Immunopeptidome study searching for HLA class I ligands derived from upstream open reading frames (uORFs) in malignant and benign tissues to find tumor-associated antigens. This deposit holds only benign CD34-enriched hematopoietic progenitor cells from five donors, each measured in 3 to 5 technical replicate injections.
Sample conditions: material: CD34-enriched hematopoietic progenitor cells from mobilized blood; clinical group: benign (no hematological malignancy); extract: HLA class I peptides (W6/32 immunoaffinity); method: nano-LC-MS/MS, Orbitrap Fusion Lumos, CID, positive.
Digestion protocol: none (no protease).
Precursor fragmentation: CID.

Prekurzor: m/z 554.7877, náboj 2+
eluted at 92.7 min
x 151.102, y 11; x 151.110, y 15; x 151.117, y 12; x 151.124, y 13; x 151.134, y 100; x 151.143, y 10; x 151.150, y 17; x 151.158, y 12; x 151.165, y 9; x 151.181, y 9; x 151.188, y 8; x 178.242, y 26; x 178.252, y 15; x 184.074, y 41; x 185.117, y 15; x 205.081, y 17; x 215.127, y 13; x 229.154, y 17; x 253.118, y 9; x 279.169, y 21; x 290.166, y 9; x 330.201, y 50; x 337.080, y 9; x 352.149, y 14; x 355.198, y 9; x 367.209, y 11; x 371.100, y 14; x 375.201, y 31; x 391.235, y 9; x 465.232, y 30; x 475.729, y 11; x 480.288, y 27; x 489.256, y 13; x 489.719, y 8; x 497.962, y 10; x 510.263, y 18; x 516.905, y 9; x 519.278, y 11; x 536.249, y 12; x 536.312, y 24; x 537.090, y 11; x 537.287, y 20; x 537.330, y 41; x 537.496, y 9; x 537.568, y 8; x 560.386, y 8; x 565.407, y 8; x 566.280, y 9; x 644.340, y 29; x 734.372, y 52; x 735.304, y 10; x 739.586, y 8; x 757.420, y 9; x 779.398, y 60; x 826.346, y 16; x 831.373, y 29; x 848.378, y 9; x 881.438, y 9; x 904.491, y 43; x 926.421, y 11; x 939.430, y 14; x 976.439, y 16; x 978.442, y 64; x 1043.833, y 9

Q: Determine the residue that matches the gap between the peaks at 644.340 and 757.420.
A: With a residue mass of 113.084, leucine or isoleucine (L/I) matches the gap of 113.080.

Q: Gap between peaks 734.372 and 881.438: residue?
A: Subtraction gives 147.066, which matches the residue mass of phenylalanine (F) (147.068).

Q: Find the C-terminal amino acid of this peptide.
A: Alanine, i.e. A.

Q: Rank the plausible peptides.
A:
- NLFPATLFDA (almost certain)

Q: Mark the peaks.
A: 734.372 [y7] | 904.491 [b8] | 375.201 [b3] | 465.232 [y4] | 644.340 [b6] | 205.081 [y2] | 352.149 [y3] | 881.438 [y8] | 757.420 [b7] | 566.280 [y5]